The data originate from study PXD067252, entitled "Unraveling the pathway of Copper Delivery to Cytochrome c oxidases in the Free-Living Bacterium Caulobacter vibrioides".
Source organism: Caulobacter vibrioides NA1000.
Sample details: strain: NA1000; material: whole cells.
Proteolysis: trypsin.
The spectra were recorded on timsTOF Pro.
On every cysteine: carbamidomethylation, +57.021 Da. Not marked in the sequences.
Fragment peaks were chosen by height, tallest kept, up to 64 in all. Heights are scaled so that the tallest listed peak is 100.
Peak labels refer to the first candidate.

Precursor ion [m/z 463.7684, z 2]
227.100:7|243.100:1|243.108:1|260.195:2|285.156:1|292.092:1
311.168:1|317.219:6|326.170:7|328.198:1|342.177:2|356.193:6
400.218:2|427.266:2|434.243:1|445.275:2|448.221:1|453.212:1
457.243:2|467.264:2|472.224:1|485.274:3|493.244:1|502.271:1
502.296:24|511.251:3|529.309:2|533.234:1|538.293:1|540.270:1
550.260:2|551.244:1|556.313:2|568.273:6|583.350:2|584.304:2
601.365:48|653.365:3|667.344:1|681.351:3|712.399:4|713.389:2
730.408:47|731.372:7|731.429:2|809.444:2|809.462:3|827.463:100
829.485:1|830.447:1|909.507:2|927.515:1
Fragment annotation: 260.195: y2 +IK | 317.219: y3 +G | 445.275: y4 +Q | 502.296: y5 +G | 601.365: y6 +V | 730.408: y7 +E | 827.463: y8 +P | 326.170: b3 +VPE | 667.344: b7 | 427.266: y4-H2O | 485.274: y5-NH3 | 712.399: y7-H2O | 713.389: y7-NH3 | 809.444: y8-H2O | 227.100: int(PE) | 243.108: int(GQG) | 285.156: int(VGQ) | 342.177: int(VGQG) | 356.193: int(GQGI) | 511.251: int(PEVGQ) | 568.273: int(PEVGQG)
Interpretation: VPEVGQGIK - 99%
Modified residues: none; Elemental formula: C41H71N11O13; Monoisotopic mass: 925.5233 Da; Intensity explained: 83%; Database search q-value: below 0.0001; From protein: Membrane-bound aldehyde dehydrogenase, large subunit (CCNA_02352, A0A0H3CA84); Protein's organism: Caulobacter vibrioides; Observed mass: 925.522 Da; Residues whose order the peaks leave open: I8-K9